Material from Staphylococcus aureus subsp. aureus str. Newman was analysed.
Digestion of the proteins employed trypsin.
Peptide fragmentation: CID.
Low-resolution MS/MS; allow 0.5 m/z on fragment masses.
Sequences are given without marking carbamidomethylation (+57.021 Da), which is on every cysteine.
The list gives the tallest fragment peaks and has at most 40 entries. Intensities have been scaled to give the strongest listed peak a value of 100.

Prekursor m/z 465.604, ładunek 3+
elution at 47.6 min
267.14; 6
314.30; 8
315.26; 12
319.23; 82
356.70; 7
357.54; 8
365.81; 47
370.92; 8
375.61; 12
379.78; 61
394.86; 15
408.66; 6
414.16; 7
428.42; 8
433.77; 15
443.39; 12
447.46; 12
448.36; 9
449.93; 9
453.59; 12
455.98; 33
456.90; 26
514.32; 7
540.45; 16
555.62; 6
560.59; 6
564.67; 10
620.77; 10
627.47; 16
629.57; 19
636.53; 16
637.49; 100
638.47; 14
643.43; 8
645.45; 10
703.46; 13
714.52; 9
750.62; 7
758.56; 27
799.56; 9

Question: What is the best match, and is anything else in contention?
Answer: HEK(+8.01)LELPASNIK(+8.01) 99%

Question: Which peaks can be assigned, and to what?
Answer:
| m/z | ion |
|---|---|
| 267.14 | b2 |
| 319.23 | y6^2 |
| 379.78 | b6^2 |
| 428.42 | b7^2 |
| 540.45 | y5 |
| 555.62 | b10-H2O^2 |
| 564.67 | b10^2 |
| 627.47 | b5-H2O |
| 629.57 | y11^2 |
| 637.49 | y6 |
| 638.47 | y6 iso1 |
| 645.45 | b5 |
| 750.62 | y7 |
| 758.56 | b6 |

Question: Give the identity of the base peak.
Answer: The peak at m/z 637.49 comes from y6, that is, the last 6 residues (PASNIK), charge 1+.

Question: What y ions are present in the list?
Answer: y5, y6, y7 and y11.

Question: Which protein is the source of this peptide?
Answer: Small ribosomal subunit protein uS8 (rpsH, A6QJ78), residues 22 to 33.